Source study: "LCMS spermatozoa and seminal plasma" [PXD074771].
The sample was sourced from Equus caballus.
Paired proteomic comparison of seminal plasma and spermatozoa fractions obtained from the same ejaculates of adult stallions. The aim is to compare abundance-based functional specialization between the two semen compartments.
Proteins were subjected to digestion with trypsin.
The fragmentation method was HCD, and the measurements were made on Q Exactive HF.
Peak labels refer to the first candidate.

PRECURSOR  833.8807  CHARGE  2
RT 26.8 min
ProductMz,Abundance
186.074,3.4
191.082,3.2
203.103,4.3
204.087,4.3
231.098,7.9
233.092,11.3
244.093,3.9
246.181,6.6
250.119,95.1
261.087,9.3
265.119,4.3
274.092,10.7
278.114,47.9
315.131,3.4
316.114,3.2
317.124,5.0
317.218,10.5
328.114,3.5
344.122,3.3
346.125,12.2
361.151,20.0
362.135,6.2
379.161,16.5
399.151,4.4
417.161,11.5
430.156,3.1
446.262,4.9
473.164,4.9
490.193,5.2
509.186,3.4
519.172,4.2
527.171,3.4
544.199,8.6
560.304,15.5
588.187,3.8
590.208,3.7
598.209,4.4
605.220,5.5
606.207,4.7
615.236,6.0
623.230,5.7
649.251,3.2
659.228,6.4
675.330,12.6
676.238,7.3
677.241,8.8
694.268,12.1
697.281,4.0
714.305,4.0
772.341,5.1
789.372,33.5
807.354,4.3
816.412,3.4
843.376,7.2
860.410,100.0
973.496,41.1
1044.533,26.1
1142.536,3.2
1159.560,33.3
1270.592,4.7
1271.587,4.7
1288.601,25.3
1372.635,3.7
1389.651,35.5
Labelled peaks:
203.103,internal TE-CO
231.098,internal TE
244.093,internal NE
246.181,y2
250.119,a2
261.087,b2-NH3
265.119,internal YT
278.114,b2
315.131,internal NEA
316.114,internal EDA
317.218,y3
328.114,internal TED-H2O
344.122,internal NDN
346.125,internal TED
361.151,b3-H2O
362.135,b3-NH3
379.161,b3
417.161,internal TEDA
430.156,internal DNEA
446.262,y4
473.164,internal NDNE
490.193,b4-H2O
509.186,internal YTED
560.304,y5
605.220,b5-H2O
606.207,b5-NH3
623.230,b5
675.330,y6
677.241,b6-NH3
694.268,b6
772.341,y7-NH3
789.372,y7
807.354,b7
860.410,y8
973.496,y9
1044.533,y10
1142.536,y11-NH3
1159.560,y11
1270.592,y12-H2O
1271.587,y12-H2O isotope
1288.601,y12
1372.635,y13-NH3
1389.651,y13
Assignment: NYTEDAIANDNEAVK (99%)
Mods: none; Chemical formula: C69H107N19O29; Error: -0.8 ppm; Matched intensity: 86%; Bond coverage: 12 of 14; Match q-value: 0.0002; Protein: Proteasome subunit alpha type (PSMA8, A0A9L0SVS6); Position in protein: 177-191; Measured neutral mass: 1665.747 Da